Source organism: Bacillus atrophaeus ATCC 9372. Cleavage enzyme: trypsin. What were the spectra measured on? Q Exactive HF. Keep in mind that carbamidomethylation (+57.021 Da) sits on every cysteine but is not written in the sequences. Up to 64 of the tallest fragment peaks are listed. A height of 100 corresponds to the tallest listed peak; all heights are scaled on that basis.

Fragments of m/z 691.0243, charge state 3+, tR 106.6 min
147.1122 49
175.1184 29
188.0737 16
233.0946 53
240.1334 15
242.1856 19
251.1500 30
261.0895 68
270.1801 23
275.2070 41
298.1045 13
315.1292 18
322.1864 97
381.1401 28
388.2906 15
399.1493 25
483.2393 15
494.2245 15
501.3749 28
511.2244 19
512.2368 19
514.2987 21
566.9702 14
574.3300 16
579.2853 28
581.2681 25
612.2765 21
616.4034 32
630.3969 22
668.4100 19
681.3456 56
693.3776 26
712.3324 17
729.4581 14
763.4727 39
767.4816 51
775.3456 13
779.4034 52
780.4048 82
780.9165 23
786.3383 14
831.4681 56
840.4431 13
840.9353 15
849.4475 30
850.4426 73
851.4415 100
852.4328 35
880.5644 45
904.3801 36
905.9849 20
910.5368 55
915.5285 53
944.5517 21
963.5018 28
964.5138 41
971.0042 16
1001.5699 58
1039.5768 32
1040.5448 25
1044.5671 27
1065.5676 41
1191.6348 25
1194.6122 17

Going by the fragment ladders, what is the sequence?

Taking the precursor at m/z 691.0243 with its charge of 3+, we get a neutral mass of 2070.051 Da.

Reading from the C-terminal end, the y series starts at water plus a proton (19.018):
y1 147.1122: +128.0944 = K
y2 275.2070: +128.0948 = K
y3 388.2906: +113.0836 = L/I
y4 501.3749: +113.0843 = L/I
y5 616.4034: +115.0285 = D
y6 763.4727: +147.0693 = F
y7 910.5368: +147.0641 = F
y8 1039.5768: +129.0400 = E
MH+ exceeds the last y ion by 1031.48, corresponding to unidentified residues

b ions in order from the N-terminus, measured from a proton (1.007):
b2 261.0895: +260.0822 = maybe E + M; order not shown
b4 511.2244: +250.1349 = maybe H + L/I; order not shown
b5 612.2765: +101.0521 = T
b6 775.3456: +163.0691 = Y
b7 904.3801: +129.0345 = E

b 904.3801 plus y 1039.5768 differs from the neutral mass plus two protons by 128.11 = K

From these steps alone: (260.0822 Da)(250.1349 Da)TYEKEFFDLLKK. L is written for L/I.

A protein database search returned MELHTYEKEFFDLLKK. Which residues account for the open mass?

260.0822 = ME (calculated 260.083)
250.1349 = LH (calculated 250.143)
Whole peptide: calculated 2070.050 Da, measured 2070.051.

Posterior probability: 99%
Peak identities:
261.0895,b2
910.5368,y7
233.0946,a2
147.1122,y1
275.2070,y2
763.4727,y6
904.3801,b7
616.4034,y5
1039.5768,y8
849.4475,y13^2+
501.3749,y4
581.2681,b9^2+
780.9165,y12^2+
612.2765,b5
905.9849,y14^2+
511.2244,b4
840.9353,y13-NH3^2+
483.2393,a4
388.2906,y3
775.3456,b6
840.4431,y13-H2O^2+
Probable co-eluting peptide: LIRDGIVIFEGEVDVLKR (3+), giving y1 175.1184, b6 668.4100, y6 729.4581, b8 880.5644, y8 915.5285, y9 1044.5671, y10 1191.6348